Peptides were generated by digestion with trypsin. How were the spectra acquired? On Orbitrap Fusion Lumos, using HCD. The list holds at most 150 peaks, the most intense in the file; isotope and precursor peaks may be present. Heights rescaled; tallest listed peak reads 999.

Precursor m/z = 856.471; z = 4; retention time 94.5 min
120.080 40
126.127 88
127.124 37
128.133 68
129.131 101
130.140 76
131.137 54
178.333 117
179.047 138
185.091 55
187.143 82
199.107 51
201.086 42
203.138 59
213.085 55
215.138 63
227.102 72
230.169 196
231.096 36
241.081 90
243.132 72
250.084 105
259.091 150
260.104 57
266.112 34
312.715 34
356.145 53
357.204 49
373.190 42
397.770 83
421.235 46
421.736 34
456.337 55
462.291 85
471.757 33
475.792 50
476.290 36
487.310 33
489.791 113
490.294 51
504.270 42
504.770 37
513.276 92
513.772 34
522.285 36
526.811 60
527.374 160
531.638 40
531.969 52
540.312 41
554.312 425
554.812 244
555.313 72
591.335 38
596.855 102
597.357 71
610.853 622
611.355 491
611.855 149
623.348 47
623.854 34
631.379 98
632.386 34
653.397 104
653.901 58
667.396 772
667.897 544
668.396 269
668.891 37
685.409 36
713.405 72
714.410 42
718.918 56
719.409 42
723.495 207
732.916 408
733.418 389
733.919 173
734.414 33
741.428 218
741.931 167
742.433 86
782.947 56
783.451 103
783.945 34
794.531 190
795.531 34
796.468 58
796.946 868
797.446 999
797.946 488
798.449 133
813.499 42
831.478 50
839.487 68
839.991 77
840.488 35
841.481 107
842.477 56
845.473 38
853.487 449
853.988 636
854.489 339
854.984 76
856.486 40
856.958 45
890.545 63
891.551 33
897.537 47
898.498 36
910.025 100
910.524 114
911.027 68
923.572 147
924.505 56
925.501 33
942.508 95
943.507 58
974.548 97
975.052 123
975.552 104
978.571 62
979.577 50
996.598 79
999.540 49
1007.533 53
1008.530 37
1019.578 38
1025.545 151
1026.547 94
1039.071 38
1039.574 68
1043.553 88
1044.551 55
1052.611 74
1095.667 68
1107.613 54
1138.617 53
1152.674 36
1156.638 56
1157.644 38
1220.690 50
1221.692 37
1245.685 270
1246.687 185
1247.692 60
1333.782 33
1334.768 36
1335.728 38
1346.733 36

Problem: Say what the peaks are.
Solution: y2 (203.138) | y6 (890.545) | y9 (1245.685) | y9^2 (623.348) | y10 (1346.733) | b3 (631.379) | b6 (978.571) | b6^2 (489.791) | b7 (1107.613) | b7^2 (554.312) | b8 (1220.690) | b8^2 (610.853) | b9 (1333.782) | b9^2 (667.396) | b10^2 (732.916) | b11^2 (796.946) | b11^3 (531.638) | b12^2 (853.487) | b13^2 (910.025) | b14^2 (974.548) | b15^2 (1039.071) | internal PEE (356.145) | internal IMQ (373.190) | internal PEEK(tmt) (713.405) | internal PEEK(tmt)QT (942.508) | cleaved tag (230.169) | reporter (126.127) | reporter (127.124) | reporter (128.133) | reporter (129.131) | reporter (130.140) | reporter (131.137) | b6^2 M+1 (490.294) | b11^3 M+1 (531.969) | b7^2 M+1 (554.812) | b7^2 M+2 (555.313) | b8^2 M+1 (611.355) | b8^2 M+2 (611.855) | y9^2 M+1 (623.854) | b3 M+1 (632.386) | b9^2 M+1 (667.897) | b9^2 M+2 (668.396) | b9^2 M+3 (668.891) | internal PEEK(tmt) M+1 (714.410) | b10^2 M+1 (733.418) | b10^2 M+2 (733.919) | b10^2 M+3 (734.414) | b11^2 M+1 (797.446) | b11^2 M+2 (797.946) | b11^2 M+3 (798.449) | b12^2 M+1 (853.988) | b12^2 M+2 (854.489) | b12^2 M+3 (854.984) | y6 M+1 (891.551) | b13^2 M+1 (910.524) | b13^2 M+2 (911.027) | internal PEEK(tmt)QT M+1 (943.507) | b14^2 M+1 (975.052) | b14^2 M+2 (975.552) | b6 M+1 (979.577) | b15^2 M+1 (1039.574) | b8 M+1 (1221.692) | y9 M+1 (1246.687) | y9 M+2 (1247.692)

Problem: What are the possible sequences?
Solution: {"IC(cam)K(tmt)PLHELIMQLLEETPEEK(tmt)QTTIA": "near certain, 99%"}

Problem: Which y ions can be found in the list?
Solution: y2, y6, y9 and y10.

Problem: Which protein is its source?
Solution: Platelet-activating factor acetylhydrolase IB subunit alpha2 (PAFAH1B2, P68402), residues 205 to 229.

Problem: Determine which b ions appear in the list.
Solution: b3, b6, b7, b8, b9, b10, b11, b12, b13, b14 and b15.